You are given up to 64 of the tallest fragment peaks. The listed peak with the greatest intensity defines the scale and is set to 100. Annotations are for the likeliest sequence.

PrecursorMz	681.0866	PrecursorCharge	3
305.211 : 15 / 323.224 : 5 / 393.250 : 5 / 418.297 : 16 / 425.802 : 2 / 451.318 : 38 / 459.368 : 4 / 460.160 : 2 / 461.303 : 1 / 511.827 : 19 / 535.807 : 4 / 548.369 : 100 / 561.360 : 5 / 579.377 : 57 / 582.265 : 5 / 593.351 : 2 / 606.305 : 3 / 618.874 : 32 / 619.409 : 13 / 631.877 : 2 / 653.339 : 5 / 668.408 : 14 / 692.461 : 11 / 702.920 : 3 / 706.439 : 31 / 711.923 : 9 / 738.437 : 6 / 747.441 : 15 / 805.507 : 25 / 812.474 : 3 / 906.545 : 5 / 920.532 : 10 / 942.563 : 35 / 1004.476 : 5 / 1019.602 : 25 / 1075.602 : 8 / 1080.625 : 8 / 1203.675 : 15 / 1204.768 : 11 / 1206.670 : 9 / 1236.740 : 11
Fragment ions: {"548.369": "y2", "451.318": "y1", "618.874": "b6++", "706.439": "y4", "1019.602": "y7", "805.507": "y5", "511.827": "b4++", "418.297": "b1", "747.441": "b9++", "305.211": "cleaved tag", "668.408": "b7++", "619.409": "y3", "1236.740": "b6", "920.532": "y6", "711.923": "b8++", "738.437": "b9-H2O++", "561.360": "b5++", "702.920": "b8-H2O++", "812.474": "y10++", "425.802": "b2++"}
Sequence: [+304.2071]-IK[+304.2071]GDVDVSAPK[+304.2071] - 99%
Molecular formula: C73[13C]21H160N16[15N]6O26 | Monoisotopic mass: 2040.2401 Da | Precursor error: -1.0 ppm | Bond coverage: 9 of 10 | Organism: Homo sapiens | Order not fixed by the main ion series: G3-D4

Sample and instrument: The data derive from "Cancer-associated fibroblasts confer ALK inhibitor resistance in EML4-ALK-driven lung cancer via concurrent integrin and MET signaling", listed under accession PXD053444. Sample origin: Homo sapiens. Sample details: run type: fraction series; extract: whole proteome (no phospho-enrichment); tmt channels: vehicle (DMSO) or ALK inhibitor (AL1), monoculture or coculture with fibroblasts, 4 replicates each; fraction: 19. The protease here was trypsin. Spectra from Q Exactive.